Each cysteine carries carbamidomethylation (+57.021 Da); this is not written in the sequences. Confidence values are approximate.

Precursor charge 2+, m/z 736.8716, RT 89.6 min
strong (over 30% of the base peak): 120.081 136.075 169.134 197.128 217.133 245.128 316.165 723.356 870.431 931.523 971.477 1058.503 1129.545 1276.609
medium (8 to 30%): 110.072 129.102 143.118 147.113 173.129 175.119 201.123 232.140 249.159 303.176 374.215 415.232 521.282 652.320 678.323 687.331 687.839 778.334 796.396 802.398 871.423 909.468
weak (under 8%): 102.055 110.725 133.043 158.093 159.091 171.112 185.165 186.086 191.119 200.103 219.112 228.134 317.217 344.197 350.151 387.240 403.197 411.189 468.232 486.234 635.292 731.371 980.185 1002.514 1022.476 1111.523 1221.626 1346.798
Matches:
#1 VPFASTFAMFAAGR (prob. 99%)
Calculated monoisotopic mass: 1471.7282 Da; Share of listed intensity explained: 74%; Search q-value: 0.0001
Fragment assignments: imm(F) 120.081; y1-NH3 158.093; a2 169.134; y1 175.119; int. FA-CO 191.119; b2 197.128; int. AAG 200.103; int. PF-CO 217.133; int. FA 219.112; y2 232.140; int. PF 245.128; y3 303.176; int. PFA 316.165; b3 344.197; int. FAM 350.151; y4 374.215; a4 387.240; int. PFAS 403.197; b4 415.232; y9^2 486.234; y5 521.282; y6-NH3 635.292; y6 652.320; y13-H2O^2 678.323; y13^2 687.331; y13^2 13C 687.839; y7 723.356; y8 870.431; y9 971.477; y10 1058.503; y11-H2O 1111.523; y11 1129.545; y12 1276.609

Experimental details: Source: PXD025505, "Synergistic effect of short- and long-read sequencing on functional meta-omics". The sample: organism: human gut metagenome; material: feces; clinical group: healthy; extract: protein fraction from sequential DNA/RNA/protein extraction, in-gel tryptic digest. Digestion: trypsin. Mass spectrometer used: Q Exactive HF.